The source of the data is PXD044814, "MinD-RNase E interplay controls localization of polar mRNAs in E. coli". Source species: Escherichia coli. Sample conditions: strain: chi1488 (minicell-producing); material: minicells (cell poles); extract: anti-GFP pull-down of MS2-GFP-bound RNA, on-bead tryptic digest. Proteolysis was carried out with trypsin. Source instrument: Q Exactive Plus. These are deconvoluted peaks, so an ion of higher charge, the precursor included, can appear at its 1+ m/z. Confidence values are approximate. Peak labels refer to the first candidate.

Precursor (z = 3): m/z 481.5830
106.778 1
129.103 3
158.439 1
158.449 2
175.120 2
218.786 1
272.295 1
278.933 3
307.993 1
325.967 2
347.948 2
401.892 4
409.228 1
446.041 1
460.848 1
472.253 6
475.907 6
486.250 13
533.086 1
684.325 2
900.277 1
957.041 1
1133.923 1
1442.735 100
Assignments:
175.120: y1 +R
486.250: y8^2
472.253: b4
475.907: precursor-NH3^3
1442.735: precursor
Possible peptides:
#1 RLSDSPERETPR (confidence 60%)
Measured neutral mass: 1441.727 Da